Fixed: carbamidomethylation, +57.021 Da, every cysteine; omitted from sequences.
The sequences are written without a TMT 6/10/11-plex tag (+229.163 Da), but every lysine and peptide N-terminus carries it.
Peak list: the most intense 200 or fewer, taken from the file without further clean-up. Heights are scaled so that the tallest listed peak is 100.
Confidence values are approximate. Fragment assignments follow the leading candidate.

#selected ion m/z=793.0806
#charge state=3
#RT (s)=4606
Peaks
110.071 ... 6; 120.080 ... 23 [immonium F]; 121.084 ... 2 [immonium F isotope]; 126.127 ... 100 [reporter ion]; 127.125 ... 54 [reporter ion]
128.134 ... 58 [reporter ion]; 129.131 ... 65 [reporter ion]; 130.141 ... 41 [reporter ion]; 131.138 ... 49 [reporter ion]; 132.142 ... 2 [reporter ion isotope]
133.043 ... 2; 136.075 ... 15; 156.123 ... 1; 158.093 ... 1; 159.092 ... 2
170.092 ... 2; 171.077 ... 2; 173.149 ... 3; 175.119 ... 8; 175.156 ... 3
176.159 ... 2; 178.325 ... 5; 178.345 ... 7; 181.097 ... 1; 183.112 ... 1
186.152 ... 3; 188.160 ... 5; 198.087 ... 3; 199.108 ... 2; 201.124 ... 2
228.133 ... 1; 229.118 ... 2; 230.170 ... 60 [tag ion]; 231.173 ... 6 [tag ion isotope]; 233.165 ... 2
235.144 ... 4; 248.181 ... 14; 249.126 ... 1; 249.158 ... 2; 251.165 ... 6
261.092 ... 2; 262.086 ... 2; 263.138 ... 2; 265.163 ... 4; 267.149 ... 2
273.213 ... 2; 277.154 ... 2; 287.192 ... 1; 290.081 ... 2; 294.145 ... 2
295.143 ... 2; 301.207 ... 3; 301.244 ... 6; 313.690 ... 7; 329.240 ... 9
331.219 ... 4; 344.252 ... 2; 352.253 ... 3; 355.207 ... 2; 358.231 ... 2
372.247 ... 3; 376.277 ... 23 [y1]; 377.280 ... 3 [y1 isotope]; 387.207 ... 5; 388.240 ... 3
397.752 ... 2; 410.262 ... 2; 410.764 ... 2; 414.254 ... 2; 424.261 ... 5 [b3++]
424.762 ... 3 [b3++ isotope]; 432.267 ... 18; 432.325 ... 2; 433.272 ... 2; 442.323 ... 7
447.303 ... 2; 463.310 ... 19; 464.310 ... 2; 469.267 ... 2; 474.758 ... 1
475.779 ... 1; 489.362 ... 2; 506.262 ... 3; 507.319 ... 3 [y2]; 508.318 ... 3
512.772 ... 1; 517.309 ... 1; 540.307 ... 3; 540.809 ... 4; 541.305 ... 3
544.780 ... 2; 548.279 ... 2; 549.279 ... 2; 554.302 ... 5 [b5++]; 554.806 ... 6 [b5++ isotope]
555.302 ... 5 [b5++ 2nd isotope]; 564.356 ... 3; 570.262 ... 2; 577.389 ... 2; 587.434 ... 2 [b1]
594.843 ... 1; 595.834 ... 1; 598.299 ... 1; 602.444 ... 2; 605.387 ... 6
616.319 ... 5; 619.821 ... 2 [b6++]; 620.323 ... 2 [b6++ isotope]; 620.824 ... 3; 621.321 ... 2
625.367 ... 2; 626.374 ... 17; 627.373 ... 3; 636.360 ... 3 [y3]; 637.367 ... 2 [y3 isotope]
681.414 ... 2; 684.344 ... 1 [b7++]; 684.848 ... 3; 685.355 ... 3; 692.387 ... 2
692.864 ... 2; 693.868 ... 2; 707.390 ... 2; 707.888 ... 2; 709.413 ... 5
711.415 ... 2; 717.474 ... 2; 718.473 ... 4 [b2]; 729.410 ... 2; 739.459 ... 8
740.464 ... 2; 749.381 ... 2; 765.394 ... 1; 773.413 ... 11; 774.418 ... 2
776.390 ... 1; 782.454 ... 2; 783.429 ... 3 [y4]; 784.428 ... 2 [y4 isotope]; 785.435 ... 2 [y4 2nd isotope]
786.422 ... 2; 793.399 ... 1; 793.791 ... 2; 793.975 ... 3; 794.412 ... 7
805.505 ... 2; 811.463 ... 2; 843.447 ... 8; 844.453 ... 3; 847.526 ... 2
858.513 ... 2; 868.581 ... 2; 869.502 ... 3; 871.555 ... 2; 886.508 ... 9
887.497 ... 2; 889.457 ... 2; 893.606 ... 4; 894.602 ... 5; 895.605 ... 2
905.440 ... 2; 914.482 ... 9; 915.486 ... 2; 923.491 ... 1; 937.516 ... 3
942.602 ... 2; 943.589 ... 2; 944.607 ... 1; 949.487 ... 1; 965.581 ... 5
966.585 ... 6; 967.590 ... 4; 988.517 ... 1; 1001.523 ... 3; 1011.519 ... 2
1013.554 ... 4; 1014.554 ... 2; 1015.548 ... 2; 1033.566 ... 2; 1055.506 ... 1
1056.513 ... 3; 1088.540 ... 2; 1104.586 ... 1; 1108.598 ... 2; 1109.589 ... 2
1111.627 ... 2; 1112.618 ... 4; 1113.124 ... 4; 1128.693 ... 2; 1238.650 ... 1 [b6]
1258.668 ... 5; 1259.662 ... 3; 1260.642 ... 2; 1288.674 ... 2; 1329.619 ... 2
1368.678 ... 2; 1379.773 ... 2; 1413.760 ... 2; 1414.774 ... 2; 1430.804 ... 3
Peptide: KMEMEMEQVFEMK
Confidence in the match: high, 90%
Next best: -
Precursor mass error: +1.2 ppm
Matched intensity: 50%
Backbone bonds with an ion: 10 of 12
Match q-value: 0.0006
Protein: Septin-7 (SEPTIN7, Q16181)
Measured neutral mass: 2376.220 Da
Order not shown by the fragments: M4-E5, Q8-V9
Apparently also in the isolation window: TTPPM[Oxidation]LDSDGSFFLYSK, charge 3, m/z 794.08; its peaks: b2 432.267, y2 463.310, b4 626.374, y4 739.459, b5 773.413, b7 1001.523

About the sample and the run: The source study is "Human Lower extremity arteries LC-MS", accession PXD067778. The sample was prepared from Homo sapiens. Recorded for this sample: material: lower extremity artery. Protein digestion was performed with trypsin. Spectra were recorded on TripleTOF 5600 using HCD fragmentation.